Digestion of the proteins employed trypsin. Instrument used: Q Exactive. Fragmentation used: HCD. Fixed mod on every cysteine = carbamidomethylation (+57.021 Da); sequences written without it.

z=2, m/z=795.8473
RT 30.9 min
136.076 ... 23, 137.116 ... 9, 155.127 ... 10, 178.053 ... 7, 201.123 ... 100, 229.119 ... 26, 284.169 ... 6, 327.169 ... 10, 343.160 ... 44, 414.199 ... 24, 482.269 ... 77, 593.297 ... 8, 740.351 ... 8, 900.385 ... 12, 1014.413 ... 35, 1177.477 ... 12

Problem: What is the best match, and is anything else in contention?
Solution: DINAYNCEEPTEK(+8.01)
ID confidence: 99%

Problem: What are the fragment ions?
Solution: imm. Y = 136.076 | y1-H2O = 137.116 | y1 = 155.127 | a2 = 201.123 | b2 = 229.119 | y2 = 284.169 | b3 = 343.160 | b4 = 414.199 | y4 = 482.269 | y5-H2O = 593.297 | y6 = 740.351 | y7 = 900.385 | y8 = 1014.413 | y9 = 1177.477

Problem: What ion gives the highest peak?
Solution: The ion at m/z 201.123 is a2, corresponding to the first 2 residues (DI), charge 1+, minus CO.

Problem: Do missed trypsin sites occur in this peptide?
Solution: None present.

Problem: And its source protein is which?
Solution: Peroxiredoxin-6 (PRDX6, P30041, Homo sapiens), residues 85 to 97.